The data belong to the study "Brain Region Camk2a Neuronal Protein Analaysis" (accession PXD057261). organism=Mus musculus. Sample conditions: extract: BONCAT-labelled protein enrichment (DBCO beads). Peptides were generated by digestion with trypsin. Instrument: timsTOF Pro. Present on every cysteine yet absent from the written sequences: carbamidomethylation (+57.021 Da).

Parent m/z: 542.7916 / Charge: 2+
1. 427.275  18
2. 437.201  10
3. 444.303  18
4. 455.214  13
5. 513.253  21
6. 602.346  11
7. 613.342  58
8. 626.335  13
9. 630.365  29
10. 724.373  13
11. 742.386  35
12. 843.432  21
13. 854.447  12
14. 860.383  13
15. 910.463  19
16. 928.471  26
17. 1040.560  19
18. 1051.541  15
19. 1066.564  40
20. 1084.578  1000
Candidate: (pyro)-QLTEADLRR (fairly high)
Modifications: cyclisation to pyroglutamate on the N-terminus
Elemental formula: C45H77N15O16
Calculated mass: 1083.5673 Da
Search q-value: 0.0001
Species: Mus musculus
Stretches of unproven order: Q1-E4, A5-D6, L7-R8
Annotation: [(427.275, "y3-17"), (437.201, "b4-18"), (444.303, "y3"), (455.214, "b4"), (613.342, "y5-17"), (630.365, "y5"), (742.386, "y6-17"), (843.432, "y7-17"), (910.463, "b8"), (1084.578, "parent")]